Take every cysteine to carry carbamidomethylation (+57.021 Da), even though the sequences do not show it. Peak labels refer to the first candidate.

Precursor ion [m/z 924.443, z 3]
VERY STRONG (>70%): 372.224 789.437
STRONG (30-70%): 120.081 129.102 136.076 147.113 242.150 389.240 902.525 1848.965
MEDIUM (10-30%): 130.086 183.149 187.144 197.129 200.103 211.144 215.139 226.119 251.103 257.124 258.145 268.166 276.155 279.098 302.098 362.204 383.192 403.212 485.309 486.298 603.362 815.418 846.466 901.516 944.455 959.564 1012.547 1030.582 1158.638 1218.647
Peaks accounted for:
147.113 → y1
276.155 → y2
389.240 → y3
603.362 → y5
789.437 → y7
902.525 → y8
1030.582 → y9
1158.638 → y11
815.418 → b7
944.455 → b8
129.102 → y1-H2O
130.086 → y1-NH3
258.145 → y2-H2O
187.144 → int. TI-CO
197.129 → int. TI-H2O
200.103 → int. AQ
215.139 → int. TI
242.150 → int. QI
251.103 → int. DY-CO
257.124 → int. GAQ
279.098 → int. DY
302.098 → int. DEG
120.081 → imm. F
136.076 → imm. Y
Rank 1: IKEETDVEFDYDEGAQIGETILEK (confidence 90%)
Molecular formula: C121H187N27O47
Explained intensity: 68%
Backbone bonds with an ion: 10 of 23
Observed mass: 2770.307 Da

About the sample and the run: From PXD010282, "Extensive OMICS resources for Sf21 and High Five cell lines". Species listed for the study: Spodoptera frugiperda and Trichoplusia ni. Conditions of this sample: strain: Sf21; material: cells; extract: tryptic peptides, high pH reversed-phase prefractionated; method: MaxQuant Andromeda peak list, HCD FTMS. The digest was prepared with trypsin. Peaks come from MaxQuant's processed lists, in which most multiply charged fragments are given as 1+.